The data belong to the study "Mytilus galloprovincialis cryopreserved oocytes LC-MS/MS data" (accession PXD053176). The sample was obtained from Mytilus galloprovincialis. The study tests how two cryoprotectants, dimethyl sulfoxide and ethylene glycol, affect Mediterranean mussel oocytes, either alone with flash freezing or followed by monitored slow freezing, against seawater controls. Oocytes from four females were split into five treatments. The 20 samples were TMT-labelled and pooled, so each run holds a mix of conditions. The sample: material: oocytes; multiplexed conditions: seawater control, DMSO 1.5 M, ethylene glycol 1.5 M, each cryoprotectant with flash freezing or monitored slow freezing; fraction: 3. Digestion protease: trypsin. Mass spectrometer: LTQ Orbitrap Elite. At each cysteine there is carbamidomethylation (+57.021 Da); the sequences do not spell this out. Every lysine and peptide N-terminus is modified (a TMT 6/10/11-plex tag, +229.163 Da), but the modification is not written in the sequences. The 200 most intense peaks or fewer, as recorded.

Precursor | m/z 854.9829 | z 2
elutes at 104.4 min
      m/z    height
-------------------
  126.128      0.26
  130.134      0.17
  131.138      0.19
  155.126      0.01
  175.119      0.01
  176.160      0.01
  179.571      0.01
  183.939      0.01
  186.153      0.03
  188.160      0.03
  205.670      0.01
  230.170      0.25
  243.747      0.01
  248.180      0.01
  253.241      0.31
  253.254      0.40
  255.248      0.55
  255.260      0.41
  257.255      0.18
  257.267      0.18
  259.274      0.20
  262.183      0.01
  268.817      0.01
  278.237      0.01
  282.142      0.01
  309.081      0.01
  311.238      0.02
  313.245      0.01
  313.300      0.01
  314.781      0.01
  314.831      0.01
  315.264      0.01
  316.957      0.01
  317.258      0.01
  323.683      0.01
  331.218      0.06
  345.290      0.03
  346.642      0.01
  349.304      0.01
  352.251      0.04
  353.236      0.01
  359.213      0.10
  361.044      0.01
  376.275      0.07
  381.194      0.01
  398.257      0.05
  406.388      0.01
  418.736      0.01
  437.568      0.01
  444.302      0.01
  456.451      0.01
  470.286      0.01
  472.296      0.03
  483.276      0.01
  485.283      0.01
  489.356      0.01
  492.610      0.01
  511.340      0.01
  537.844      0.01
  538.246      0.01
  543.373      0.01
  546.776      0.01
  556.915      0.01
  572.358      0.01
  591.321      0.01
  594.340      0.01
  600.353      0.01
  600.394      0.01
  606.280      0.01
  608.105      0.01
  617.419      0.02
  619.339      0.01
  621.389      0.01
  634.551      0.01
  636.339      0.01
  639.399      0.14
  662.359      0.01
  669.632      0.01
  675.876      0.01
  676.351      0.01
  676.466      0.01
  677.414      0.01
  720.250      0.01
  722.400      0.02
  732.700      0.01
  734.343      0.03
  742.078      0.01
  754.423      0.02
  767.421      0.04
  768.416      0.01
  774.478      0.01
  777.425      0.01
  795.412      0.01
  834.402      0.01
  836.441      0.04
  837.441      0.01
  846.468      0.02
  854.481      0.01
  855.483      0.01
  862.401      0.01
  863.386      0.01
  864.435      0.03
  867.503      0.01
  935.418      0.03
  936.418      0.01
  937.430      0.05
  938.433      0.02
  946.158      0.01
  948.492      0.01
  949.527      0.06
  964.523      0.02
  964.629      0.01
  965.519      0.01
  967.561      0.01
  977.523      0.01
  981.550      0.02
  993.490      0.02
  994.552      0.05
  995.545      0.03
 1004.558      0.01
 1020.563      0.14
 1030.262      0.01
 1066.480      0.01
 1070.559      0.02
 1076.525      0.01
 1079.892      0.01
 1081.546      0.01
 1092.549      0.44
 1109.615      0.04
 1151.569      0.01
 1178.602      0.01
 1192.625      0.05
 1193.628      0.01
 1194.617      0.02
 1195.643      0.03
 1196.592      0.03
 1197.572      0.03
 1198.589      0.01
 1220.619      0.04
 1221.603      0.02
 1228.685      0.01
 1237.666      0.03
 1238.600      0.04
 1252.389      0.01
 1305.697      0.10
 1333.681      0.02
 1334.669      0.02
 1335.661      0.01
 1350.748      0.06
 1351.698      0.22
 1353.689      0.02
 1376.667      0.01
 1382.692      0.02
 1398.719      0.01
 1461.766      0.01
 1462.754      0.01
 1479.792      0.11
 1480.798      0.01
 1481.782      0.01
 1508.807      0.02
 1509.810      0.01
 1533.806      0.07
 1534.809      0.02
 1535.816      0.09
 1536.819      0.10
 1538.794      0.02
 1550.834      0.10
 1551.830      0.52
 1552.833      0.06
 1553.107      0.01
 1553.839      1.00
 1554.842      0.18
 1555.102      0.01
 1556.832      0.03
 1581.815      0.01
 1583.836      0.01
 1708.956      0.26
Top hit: EIQQNLDQIK plus a sodium ion in place of a proton (+21.982 Da), site not determined
Probability correct: 40%
Assignments: 126.128 -> reporter | 130.134 -> reporter | 131.138 -> reporter | 230.170 -> whole tag | 331.218 -> a1 | 359.213 -> b1 | 376.275 -> y1 | 444.302 -> a2 | 472.296 -> b2 | 489.356 -> y2 | 572.358 -> a3 | 600.353 -> b3 | 600.394 -> y3-17 | 617.419 -> y3 | 619.339 -> y8(2+) | 675.876 -> y9(2+) | 754.423 -> y4 | 846.468 -> precursor-17(2+) | 867.503 -> y5 | 964.523 -> y6-17 | 965.519 -> y6-17 M+1 | 981.550 -> y6 | 1092.549 -> b7 | 1109.615 -> y7 | 1220.619 -> b8 | 1237.666 -> y8 | 1305.697 -> a9 | 1333.681 -> b9 | 1350.748 -> y9 | 1708.956 -> precursor